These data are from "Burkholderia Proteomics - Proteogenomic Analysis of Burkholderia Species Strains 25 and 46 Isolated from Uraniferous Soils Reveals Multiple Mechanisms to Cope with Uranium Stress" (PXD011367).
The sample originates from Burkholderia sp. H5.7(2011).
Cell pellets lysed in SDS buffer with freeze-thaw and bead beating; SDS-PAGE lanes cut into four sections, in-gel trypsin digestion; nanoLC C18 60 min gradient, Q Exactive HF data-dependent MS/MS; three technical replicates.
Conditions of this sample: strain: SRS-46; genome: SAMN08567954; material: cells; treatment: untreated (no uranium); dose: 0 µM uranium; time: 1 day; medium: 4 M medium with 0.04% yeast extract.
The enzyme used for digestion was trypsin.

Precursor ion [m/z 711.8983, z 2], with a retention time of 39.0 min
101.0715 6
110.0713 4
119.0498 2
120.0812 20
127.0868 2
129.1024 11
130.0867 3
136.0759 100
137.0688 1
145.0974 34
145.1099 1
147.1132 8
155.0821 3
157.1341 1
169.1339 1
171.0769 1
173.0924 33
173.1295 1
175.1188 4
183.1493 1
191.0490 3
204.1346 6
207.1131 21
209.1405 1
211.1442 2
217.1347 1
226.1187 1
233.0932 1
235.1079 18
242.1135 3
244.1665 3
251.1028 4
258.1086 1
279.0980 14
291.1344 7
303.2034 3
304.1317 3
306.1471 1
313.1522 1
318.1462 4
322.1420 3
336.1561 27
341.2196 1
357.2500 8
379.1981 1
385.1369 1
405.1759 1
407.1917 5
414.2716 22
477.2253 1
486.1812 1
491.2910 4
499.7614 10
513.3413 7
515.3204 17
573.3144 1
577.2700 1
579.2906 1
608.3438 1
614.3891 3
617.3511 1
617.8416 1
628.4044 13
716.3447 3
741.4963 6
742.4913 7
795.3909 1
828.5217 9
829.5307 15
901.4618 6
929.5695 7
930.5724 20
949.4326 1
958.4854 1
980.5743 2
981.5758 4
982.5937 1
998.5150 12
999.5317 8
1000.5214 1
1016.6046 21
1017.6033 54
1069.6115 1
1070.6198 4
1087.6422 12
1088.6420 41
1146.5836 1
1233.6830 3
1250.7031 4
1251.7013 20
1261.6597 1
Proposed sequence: TAYASTSILTGPLK
Reliability: very high
Precursor mass error: +3.8 ppm | Share of listed intensity explained: 55% | Bonds covered: 11 of 13 | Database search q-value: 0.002
Peak annotations: imm Y = 136.0759, a2 = 145.0974, b2 = 173.0924, b3 = 336.1561, y4 = 414.2716, y10 = 1016.6046, int AY-CO = 207.1131, int AY = 235.1079, y5 = 515.3204, y6 = 628.4044, y11 = 1087.6422, y1-H2O = 129.1024, y8 = 828.5217, y1 = 147.1132, y3 = 357.2500, y9 = 929.5695, y7 = 741.4963, b4 = 407.1917, y11-NH3 = 1070.6198, y12 = 1250.7031, b3-H2O = 318.1462, int YAS-H2O = 304.1317, y1-NH3 = 130.0867, b2-H2O = 155.0821, int YAS = 322.1420, y12-NH3 = 1233.6830, int PL = 211.1442, b8 = 795.3909, int PL-CO = 183.1493, int AYA = 306.1471, a4 = 379.1981